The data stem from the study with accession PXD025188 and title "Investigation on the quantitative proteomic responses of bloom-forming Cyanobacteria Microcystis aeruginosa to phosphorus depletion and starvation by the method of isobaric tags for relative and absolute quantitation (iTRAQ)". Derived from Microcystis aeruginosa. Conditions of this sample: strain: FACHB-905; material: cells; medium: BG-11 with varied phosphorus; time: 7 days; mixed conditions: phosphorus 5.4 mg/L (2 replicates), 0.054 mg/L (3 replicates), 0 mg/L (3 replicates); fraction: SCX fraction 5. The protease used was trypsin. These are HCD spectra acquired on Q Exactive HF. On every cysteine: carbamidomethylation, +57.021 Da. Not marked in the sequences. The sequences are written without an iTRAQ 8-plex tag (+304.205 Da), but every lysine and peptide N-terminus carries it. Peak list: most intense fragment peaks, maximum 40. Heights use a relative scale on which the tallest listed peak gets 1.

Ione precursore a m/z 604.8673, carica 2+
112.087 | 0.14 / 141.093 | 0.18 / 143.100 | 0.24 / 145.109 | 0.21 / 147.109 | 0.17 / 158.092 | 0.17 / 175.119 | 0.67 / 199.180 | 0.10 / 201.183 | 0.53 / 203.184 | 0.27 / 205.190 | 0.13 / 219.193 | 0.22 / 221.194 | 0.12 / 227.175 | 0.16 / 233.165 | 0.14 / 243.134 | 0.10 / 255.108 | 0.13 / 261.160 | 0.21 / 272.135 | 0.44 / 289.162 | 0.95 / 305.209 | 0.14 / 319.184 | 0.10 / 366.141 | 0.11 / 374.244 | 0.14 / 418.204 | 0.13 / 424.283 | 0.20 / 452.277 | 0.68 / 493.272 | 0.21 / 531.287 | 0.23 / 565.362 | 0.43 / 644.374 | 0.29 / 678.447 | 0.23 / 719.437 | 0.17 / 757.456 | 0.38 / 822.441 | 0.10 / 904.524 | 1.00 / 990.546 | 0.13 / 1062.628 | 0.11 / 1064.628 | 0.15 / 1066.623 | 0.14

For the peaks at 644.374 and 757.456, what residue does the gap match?
The two peaks differ by 113.082; this matches leucine or isoleucine (L/I), residue mass 113.084.

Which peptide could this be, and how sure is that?
FIILENR
Reliability: 0.99

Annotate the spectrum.
112.087  imm. R-NH3
158.092  y1-NH3
175.119  y1
199.180  int II-CO
227.175  int II
243.134  int LE
272.135  y2-NH3
289.162  y2
418.204  y3
424.283  a1
452.277  b1
531.287  y4
565.362  b2
644.374  y5
678.447  b3
757.456  y6